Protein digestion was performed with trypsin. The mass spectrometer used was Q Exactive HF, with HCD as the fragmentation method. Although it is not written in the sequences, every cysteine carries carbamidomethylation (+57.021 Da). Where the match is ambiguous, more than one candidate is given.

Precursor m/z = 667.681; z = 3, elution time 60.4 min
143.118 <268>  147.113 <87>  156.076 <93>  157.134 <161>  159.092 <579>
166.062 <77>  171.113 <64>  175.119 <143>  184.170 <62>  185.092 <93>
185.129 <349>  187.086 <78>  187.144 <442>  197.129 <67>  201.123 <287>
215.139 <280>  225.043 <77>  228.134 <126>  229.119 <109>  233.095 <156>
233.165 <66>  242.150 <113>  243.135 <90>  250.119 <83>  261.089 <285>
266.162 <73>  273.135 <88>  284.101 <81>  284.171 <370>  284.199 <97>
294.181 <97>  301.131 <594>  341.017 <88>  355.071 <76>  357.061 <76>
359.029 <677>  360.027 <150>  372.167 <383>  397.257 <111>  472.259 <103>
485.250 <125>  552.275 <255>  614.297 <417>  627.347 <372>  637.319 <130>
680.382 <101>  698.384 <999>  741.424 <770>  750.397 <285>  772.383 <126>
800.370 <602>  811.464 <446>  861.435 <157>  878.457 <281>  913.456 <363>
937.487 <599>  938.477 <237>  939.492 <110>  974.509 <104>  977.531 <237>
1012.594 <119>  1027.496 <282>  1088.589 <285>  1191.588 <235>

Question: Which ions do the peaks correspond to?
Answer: 147.113: y1+ | 284.171: y2+ | 397.257: y3+ | 627.347: y5+ | 698.384: y6+ | 811.464: y7+ | 1088.589: y9+ | 301.131: b2+ | 372.167: b3+ | 485.250: b4+ | 614.297: b5+ | 800.370: b6+ | 913.456: b7+ | 1027.496: b8+ | 266.162: y2-H2O+ | 680.382: y6-H2O+ | 273.135: a2+ | 157.134: internal-AI-CO | 185.129: internal-AI | 215.139: internal-IE-CO | 228.134: internal-LN | 243.135: internal-IE | 159.092: W immonium

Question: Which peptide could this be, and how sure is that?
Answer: YHAIEWLNYIATELHK
Estimated confidence: confident

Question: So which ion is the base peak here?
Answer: Peak m/z 698.384 -> y6+: the last 6 residues (ATELHK), charge 1+.

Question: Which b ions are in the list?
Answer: b2, b3, b4, b5, b6, b7 and b8.

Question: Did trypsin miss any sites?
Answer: No missed sites.